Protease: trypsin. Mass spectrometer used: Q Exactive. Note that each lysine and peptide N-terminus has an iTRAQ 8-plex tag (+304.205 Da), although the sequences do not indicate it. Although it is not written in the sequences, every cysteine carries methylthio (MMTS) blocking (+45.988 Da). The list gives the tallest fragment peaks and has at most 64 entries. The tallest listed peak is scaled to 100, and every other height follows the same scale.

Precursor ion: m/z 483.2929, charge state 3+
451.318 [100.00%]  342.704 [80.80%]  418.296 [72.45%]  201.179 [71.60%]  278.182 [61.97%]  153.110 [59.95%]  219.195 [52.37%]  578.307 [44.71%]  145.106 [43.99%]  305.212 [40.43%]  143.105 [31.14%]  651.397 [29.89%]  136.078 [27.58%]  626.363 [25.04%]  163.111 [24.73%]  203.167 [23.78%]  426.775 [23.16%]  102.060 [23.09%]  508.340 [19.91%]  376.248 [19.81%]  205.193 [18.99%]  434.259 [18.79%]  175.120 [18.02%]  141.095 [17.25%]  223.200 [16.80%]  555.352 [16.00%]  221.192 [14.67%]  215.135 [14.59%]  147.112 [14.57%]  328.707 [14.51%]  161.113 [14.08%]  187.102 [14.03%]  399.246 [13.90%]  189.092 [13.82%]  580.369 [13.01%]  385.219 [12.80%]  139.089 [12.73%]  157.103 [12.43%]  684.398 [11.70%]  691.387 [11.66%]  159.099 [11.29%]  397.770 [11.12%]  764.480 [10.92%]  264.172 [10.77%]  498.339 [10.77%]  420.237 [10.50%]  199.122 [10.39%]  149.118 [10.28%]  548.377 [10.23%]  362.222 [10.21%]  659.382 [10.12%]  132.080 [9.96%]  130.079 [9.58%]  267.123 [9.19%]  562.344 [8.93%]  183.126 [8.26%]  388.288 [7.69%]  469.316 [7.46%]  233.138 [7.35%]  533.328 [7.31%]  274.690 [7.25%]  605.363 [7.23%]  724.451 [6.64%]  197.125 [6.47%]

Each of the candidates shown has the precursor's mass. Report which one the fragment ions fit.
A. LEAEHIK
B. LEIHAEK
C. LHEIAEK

Selected: C, LHEIAEK. Matched b and y ions per candidate: 2 for A, 5 for B and 10 for C.

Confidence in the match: probable
What each peak is: 451.318: y1; 342.704: b3++; 418.296: b1; 278.182: b2++; 305.212: cleaved tag; 651.397: y3; 555.352: b2; 399.246: b4++; 580.369: y2; 684.398: b3; 764.480: y4; 562.344: y2-H2O